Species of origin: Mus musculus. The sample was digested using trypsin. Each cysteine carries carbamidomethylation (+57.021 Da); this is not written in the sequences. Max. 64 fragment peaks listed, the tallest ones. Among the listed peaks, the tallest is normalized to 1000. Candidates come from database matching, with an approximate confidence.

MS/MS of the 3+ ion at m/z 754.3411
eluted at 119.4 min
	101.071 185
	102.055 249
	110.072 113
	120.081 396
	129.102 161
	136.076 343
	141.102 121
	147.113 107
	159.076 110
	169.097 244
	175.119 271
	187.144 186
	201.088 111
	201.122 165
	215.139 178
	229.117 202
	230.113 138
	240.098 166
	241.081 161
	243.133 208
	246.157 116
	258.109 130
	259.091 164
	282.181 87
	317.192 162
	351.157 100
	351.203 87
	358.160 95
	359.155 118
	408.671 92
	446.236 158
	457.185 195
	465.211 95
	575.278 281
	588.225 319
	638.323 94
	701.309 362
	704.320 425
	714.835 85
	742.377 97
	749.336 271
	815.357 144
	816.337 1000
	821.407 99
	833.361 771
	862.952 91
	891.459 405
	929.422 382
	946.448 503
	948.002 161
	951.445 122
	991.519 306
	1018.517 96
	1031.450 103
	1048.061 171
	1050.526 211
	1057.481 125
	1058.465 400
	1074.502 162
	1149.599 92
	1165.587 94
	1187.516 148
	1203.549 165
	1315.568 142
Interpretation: unidentified
Measured neutral mass: 2260.001 Da